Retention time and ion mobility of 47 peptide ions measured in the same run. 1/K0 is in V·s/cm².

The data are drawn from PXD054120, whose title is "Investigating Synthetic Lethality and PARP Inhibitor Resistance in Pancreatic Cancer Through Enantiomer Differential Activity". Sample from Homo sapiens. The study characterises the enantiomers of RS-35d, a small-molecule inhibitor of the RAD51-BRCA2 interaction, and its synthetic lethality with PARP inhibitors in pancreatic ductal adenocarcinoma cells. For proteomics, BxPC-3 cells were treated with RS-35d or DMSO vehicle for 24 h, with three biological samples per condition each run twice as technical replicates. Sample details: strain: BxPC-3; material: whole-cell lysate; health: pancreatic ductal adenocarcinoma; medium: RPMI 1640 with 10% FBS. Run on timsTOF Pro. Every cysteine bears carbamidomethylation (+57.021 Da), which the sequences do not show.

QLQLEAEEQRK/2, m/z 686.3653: 17.7 min, 1/K0 0.989
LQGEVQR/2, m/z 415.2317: 8.2 min, 1/K0 0.766
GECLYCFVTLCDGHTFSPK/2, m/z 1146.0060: 42.1 min, 1/K0 1.323
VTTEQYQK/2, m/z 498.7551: 8.0 min, 1/K0 0.809
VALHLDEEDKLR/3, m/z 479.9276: 25.0 min, 1/K0 0.812
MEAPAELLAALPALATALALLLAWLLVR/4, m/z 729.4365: 59.2 min, 1/K0 1.047
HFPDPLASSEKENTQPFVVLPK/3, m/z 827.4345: 39.5 min, 1/K0 1.046
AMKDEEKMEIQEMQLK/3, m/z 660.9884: 28.3 min, 1/K0 0.902
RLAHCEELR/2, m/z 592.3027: 7.4 min, 1/K0 0.922
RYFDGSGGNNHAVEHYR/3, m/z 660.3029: 15.8 min, 1/K0 0.881
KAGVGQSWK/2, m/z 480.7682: 7.7 min, 1/K0 0.821
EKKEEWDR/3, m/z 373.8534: 10.5 min, 1/K0 0.731
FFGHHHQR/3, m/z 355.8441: 6.8 min, 1/K0 0.694
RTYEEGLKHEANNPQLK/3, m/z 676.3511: 16.9 min, 1/K0 0.892
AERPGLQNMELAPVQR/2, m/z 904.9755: 29.4 min, 1/K0 1.122
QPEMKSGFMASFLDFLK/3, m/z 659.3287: 45.0 min, 1/K0 0.919
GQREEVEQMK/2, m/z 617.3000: 12.5 min, 1/K0 0.910
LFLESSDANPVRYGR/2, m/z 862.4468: 44.5 min, 1/K0 1.134
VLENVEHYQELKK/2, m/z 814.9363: 21.7 min, 1/K0 1.094
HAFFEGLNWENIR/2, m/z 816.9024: 42.8 min, 1/K0 1.064
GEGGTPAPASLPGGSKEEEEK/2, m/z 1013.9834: 20.0 min, 1/K0 1.126
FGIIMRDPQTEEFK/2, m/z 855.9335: 34.5 min, 1/K0 1.105
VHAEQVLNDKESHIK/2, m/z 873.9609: 16.2 min, 1/K0 1.117
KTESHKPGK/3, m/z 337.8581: 3.2 min, 1/K0 0.697
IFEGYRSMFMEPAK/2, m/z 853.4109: 38.0 min, 1/K0 1.103
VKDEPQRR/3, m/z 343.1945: 3.9 min, 1/K0 0.699
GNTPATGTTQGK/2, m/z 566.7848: 10.5 min, 1/K0 0.862
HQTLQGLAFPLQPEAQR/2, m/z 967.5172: 37.4 min, 1/K0 1.167
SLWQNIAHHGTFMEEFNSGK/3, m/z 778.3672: 39.5 min, 1/K0 0.978
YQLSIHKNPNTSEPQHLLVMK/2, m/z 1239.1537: 27.9 min, 1/K0 1.269
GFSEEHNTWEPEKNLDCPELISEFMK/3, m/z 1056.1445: 45.3 min, 1/K0 1.085
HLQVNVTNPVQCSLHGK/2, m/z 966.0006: 25.9 min, 1/K0 1.125
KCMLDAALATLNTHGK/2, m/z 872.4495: 33.9 min, 1/K0 1.183
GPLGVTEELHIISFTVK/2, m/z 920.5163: 47.2 min, 1/K0 1.209
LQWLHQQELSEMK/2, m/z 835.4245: 32.6 min, 1/K0 1.110
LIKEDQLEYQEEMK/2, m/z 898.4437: 26.9 min, 1/K0 1.131
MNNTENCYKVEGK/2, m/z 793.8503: 14.3 min, 1/K0 1.012
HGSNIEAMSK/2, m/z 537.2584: 10.7 min, 1/K0 0.855
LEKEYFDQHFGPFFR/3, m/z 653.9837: 38.6 min, 1/K0 0.894
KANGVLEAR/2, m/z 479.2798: 7.9 min, 1/K0 0.828
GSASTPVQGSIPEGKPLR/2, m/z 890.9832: 23.9 min, 1/K0 1.120
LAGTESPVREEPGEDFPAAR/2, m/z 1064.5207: 28.2 min, 1/K0 1.198
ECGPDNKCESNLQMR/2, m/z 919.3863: 17.4 min, 1/K0 1.083
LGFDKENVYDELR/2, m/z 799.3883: 34.1 min, 1/K0 1.057
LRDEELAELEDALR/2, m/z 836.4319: 41.9 min, 1/K0 1.085
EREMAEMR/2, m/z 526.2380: 12.7 min, 1/K0 0.855
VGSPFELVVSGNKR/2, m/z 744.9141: 33.5 min, 1/K0 1.061